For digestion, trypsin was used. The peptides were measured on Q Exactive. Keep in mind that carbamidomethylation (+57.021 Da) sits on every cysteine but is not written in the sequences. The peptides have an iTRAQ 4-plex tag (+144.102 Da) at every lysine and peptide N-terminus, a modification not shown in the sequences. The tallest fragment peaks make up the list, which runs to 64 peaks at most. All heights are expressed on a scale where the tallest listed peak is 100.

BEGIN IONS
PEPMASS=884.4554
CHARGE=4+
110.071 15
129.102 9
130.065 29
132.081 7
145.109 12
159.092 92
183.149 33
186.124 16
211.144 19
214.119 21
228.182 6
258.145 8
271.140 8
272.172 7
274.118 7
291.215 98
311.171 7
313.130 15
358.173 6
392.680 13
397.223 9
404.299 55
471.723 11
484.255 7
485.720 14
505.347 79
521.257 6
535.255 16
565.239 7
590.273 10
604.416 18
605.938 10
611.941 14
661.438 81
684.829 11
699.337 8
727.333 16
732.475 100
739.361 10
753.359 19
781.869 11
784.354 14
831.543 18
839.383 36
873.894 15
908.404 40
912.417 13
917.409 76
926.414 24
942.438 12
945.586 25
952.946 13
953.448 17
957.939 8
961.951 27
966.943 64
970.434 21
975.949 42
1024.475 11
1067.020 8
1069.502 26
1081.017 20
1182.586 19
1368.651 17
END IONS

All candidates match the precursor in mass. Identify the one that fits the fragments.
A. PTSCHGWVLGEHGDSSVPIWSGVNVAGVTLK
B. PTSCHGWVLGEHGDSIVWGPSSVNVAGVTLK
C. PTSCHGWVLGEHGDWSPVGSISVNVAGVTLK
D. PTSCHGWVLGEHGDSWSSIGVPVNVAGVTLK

Select A (PTSCHGWVLGEHGDSSVPIWSGVNVAGVTLK).

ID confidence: 99%
Identified fragments: imm. H 110.071 | whole tag 145.109 | imm. W 159.092 | internal PI-CO 183.149 | internal VN-CO 186.124 | internal PI 211.144 | internal VN 214.119 | internal GVT 258.145 | internal GVN 271.140 | internal WS 274.118 | y1 291.215 | internal SGVN 358.173 | b6++ 392.680 | internal PIW 397.223 | y2 404.299 | internal PIWS 484.255 | b7++ 485.720 | y3 505.347 | b8++ 535.255 | b4 590.273 | y4 604.416 | y5 661.438 | b11++ 684.829 | a5 699.337 | b5 727.333 | y6 732.475 | b12++ 753.359 | b13++ 781.869 | b6 784.354 | y7 831.543 | b14++ 839.383 | b15-H2O++ 873.894 | b16-H2O++ 917.409 | b16++ 926.414 | a7 942.438 | y8 945.586 | b17-H2O++ 966.943 | b7 970.434 | b17++ 975.949 | b18++ 1024.475 | b8 1069.502 | b19++ 1081.017 | b9 1182.586 | b11 1368.651